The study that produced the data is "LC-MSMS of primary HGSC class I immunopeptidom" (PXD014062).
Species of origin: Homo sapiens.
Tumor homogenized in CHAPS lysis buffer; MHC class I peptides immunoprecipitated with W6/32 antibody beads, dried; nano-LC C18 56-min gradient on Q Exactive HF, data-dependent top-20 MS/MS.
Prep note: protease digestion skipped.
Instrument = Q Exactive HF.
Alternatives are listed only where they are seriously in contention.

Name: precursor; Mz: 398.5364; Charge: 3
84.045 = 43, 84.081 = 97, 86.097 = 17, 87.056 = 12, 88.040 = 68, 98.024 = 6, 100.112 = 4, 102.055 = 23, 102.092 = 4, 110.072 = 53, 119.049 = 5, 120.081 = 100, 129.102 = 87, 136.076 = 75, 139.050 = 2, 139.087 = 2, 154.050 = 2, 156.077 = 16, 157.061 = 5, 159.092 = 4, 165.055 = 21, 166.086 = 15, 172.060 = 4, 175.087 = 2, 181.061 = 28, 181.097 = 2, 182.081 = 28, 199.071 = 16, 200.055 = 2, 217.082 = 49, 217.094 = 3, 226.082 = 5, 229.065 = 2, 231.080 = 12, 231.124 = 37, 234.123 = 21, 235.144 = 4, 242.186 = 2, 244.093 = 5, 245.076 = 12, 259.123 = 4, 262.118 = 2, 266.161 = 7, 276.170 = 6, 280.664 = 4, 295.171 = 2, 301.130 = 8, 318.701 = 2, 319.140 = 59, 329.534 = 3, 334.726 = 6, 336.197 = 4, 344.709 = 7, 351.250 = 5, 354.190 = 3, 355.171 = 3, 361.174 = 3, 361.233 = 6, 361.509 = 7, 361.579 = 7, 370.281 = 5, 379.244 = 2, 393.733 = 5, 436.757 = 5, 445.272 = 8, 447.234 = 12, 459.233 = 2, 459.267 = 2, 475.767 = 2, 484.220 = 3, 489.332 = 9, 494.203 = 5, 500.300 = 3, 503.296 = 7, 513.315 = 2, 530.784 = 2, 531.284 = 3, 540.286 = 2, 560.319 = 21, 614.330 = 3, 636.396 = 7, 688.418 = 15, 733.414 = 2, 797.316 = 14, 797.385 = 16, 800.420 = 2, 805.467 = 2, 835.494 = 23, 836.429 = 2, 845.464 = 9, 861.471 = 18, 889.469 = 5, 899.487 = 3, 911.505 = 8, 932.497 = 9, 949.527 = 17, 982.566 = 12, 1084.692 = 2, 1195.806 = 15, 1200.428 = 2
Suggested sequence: DENFKLKHY (very strong, 99%)
Precursor mass error: -0.3 ppm
Intensity explained: 62%
Bond coverage: 7 of 8
Neutral mass: 1192.587 Da
Residues whose order the peaks leave open: D1-E2
Peak labels:
120.081,Imm-F
84.081,Imm-K-NH3
136.076,Imm-Y
88.040,a1
319.140,y2
110.072,Imm-H
217.082,a2
84.045,Imm-E-H2O
182.081,y1
835.494,y6
102.055,Imm-E
560.319,y4
234.123,internal NF-CO
949.527,y7
86.097,Imm-L/I
688.418,y5
447.234,y3
87.056,Imm-N
245.076,b2
932.497,y7-NH3
301.130,y2-H2O
344.709,y5^2
266.161,internal KH
503.296,internal NFKL
276.170,internal FK
370.281,internal KLK
244.093,internal EN
226.082,internal EN-H2O
336.197,y5-NH3^2
280.664,y4^2
242.186,internal KL
379.244,internal LKH
262.118,internal NF
530.784,y8-H2O^2